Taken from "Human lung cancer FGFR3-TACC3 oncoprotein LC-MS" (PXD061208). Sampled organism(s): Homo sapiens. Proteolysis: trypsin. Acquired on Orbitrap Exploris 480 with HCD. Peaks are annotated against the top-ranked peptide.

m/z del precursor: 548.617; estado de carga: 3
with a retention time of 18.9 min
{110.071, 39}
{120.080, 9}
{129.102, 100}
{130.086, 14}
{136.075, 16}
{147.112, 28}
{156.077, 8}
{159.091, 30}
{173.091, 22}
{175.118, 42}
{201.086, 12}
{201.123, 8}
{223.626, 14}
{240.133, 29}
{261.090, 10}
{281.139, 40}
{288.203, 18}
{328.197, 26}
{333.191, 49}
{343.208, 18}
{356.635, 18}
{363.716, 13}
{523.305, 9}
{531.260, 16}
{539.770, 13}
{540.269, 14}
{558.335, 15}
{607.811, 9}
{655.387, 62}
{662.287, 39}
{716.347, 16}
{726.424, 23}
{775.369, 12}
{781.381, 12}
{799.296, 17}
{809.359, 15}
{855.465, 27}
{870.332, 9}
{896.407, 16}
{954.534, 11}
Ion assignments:
175.118	y1 +R
343.208	y3 +PA
558.335	y5 +SK
655.387	y6 +P
328.197	y6++
726.424	y7 +A
363.716	y7++
855.465	y8 +E
954.534	y9 +V
607.811	y11++ +ME
281.139	b5++
240.133	b2-H2O
First choice: EKTAMEVEAPSKPAR (very high, 99%)
Mods: none; Elemental formula: C69H118N20O24S; Share of listed intensity explained: 35%; From protein: Uncharacterized protein C11orf98 (C11orf98, E9PRG8); Protein positions: 82-96; Precursor neutral mass: 1642.829 Da; Order not fixed by the main ion series: E1-A4, S11-K12, P13-A14